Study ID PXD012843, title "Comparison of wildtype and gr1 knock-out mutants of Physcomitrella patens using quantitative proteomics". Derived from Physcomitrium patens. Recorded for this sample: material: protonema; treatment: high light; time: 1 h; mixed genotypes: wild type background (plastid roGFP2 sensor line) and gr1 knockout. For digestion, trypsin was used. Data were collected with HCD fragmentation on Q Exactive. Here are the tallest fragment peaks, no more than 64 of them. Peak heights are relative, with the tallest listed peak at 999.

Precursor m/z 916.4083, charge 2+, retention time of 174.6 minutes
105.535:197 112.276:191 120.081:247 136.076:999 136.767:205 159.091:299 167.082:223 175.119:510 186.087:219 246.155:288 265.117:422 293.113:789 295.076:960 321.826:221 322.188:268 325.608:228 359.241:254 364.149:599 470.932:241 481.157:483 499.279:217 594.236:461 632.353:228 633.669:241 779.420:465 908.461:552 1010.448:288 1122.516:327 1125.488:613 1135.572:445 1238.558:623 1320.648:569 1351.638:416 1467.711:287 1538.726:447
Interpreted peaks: y1 +R (175.12) | y2 +F (322.19) | y8 (1010.45) | y9 +D (1125.49) | y10 +I (1238.56) | y11 +L (1351.64) | b2 +M(ox)M(ox) (295.08) | b3 +W (481.16) | b4 +L (594.24) | imm(F) (120.08) | imm(W) (159.09)
Putative peptide: M(ox)M(ox)WLIDEMGIEEFR (firm)
Modified residues: oxidation on M1 and oxidation on M2 | Elemental formula: C80H122N18O25S3 | Monoisotopic mass: 1830.7991 Da | Share of listed intensity explained: 37% | Observed mass: 1830.802 Da